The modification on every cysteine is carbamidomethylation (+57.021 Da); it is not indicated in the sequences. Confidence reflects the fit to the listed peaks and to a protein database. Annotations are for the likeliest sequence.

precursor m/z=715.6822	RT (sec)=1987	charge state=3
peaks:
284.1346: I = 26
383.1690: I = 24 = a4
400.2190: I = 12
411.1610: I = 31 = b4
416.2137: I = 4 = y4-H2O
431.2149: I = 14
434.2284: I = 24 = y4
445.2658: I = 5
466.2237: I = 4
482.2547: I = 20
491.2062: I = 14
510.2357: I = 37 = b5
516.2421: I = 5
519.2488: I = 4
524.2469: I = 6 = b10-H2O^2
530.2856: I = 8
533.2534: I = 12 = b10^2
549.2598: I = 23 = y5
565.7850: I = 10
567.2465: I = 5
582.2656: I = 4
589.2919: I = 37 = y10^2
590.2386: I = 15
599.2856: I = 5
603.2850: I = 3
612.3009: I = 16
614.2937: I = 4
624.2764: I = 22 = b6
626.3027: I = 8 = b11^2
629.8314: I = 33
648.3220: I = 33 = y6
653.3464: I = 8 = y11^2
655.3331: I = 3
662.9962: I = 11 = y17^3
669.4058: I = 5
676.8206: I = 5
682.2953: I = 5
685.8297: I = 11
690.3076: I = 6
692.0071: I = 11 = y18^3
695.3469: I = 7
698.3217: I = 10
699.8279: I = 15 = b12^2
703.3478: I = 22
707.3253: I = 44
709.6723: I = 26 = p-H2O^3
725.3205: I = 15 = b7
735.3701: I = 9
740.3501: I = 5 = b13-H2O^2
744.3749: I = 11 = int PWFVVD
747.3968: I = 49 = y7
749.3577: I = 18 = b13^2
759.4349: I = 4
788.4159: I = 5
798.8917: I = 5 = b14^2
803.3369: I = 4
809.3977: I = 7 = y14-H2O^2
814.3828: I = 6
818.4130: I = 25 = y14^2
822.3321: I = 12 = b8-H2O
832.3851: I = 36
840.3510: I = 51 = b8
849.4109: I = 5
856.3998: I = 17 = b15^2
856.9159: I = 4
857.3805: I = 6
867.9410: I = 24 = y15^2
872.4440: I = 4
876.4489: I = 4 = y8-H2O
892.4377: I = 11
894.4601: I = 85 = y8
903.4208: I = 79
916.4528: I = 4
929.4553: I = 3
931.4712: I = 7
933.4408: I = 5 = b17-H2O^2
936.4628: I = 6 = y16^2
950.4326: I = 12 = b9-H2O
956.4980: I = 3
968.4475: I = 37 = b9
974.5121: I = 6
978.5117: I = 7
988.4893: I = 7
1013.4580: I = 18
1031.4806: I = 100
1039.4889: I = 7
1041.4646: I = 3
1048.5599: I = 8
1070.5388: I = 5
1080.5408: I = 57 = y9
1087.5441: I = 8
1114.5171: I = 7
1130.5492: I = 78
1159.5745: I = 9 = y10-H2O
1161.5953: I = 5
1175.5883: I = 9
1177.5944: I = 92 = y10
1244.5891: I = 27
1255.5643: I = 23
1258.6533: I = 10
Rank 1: ASDHVNTDKPWFVVDATDK
Est. probability: 0.99
Next best: none found
Mods: none
Chemical formula: C95H141N25O32
Mass error: +3.4 ppm
Matched intensity: 51%
Backbone bonds with an ion: 15 of 18
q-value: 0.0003
From protein: Large ribosomal subunit protein uL13c (RPL13, Q9SYL9)
Precursor neutral mass: 2144.025 Da
Stretches of unproven order: A16-K19

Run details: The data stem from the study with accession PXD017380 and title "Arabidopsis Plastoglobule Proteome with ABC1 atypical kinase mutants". The analysed material came from Arabidopsis thaliana. Sample conditions: strain: Col-0; time: 2.5 weeks growth; medium: soil, 16 hour photoperiod. The digesting enzyme was trypsin. MS/MS acquired on Q Exactive.